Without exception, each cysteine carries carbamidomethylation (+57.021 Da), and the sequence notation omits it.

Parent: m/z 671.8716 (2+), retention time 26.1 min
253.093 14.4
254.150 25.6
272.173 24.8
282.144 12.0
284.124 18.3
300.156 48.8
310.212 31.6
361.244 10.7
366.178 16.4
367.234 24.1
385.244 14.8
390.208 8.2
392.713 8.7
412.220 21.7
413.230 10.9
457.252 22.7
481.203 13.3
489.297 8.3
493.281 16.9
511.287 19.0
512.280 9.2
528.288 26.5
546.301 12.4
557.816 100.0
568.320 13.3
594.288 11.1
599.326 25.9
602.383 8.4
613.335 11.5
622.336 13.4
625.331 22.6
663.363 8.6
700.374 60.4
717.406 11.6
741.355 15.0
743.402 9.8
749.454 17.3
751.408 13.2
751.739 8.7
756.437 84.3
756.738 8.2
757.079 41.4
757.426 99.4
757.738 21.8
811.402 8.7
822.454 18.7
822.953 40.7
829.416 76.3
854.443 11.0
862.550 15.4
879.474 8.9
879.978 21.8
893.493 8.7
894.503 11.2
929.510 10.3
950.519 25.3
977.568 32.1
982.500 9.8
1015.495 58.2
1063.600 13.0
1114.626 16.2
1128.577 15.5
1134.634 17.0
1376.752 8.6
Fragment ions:
- y3, 361.244
- b3, 366.178
- b4, 481.203
- y4, 489.297
- y9^2, 557.816
- b5, 594.288
- y5, 602.383
- y10-18^2, 613.335
- y10^2, 622.336
- precursor-17^2, 663.363
- b6, 741.355
- y6, 749.454
- b7, 854.443
- y8, 977.568
- b8, 982.500
- y9, 1114.626
Best match: VEHDLFIQLTK
Confidence: 99%
Competing matches: -
Calculated mass: 1341.7293 Da
Mass error: -0.4 ppm
Intensity explained: 21%
Cleavages seen: 8 of 10
Precursor neutral mass: 1341.729 Da
Termini: one end was not made by the enzyme
Residues whose order the peaks leave open: L9-K11

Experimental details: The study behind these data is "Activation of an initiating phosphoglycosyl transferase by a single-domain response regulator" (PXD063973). The sample was obtained from Myxococcus xanthus DK 1622. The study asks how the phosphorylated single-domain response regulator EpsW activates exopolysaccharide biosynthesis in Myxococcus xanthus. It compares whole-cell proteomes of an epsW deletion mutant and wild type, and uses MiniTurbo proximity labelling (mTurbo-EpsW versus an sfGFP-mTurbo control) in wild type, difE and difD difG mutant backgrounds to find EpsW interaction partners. Conditions of this sample: strain: DK1622 background; material: cells. Protease used: trypsin. The instrument in this experiment was Orbitrap Exploris 480; ions were fragmented by HCD.